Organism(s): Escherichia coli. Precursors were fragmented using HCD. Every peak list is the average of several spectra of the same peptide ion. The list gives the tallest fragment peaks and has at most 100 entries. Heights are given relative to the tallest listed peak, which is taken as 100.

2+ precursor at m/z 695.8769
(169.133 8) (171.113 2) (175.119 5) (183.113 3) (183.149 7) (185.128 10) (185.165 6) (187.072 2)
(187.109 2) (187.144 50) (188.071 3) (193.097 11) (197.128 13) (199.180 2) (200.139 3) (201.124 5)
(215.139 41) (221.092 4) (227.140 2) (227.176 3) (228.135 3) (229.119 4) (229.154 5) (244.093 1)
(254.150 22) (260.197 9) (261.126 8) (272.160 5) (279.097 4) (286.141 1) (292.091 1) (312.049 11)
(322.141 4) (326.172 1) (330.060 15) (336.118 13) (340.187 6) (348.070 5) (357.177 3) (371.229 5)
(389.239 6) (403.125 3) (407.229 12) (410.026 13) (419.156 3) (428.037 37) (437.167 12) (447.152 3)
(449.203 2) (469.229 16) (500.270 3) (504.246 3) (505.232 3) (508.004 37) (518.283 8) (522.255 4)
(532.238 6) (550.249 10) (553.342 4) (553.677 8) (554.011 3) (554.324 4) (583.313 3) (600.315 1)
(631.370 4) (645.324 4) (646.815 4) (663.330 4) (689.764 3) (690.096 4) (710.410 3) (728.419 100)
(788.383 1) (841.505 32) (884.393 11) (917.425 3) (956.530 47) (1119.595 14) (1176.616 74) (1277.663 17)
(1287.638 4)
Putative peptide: LTGYDLPLEELK [confident, 99%]
Chemical formula: C64H103N13O21; Calculated mass: 1389.7391 Da; Share of listed intensity explained: 67%; Bonds covered: 10 of 11; Order not fixed by the main ion series: L11-K12
Annotation: 260.197 y2; 389.239 y3; 518.283 y4; 631.370 y5; 728.419 y6; 841.505 y7; 956.530 y8; 1119.595 y9; 1176.616 y10; 1277.663 y11; 215.139 b2; 272.160 b3; 550.249 b5; 663.330 b6; 371.229 y3-H2O; 500.270 y4-H2O; 710.410 y6-H2O; 197.128 b2-H2O; 254.150 b3-H2O; 532.238 b5-H2O; 645.324 b6-H2O; 187.144 a2; 522.255 a5; 193.097 internal GY-CO; 201.124 internal DL-CO; 221.092 internal GY; 229.119 internal DL; 279.097 internal YD; 322.141 internal TGY; 326.172 internal DLP; 336.118 internal GYD; 340.187 internal PLE; 437.167 internal TGYD; 449.203 internal GYDL; 469.229 internal PLEE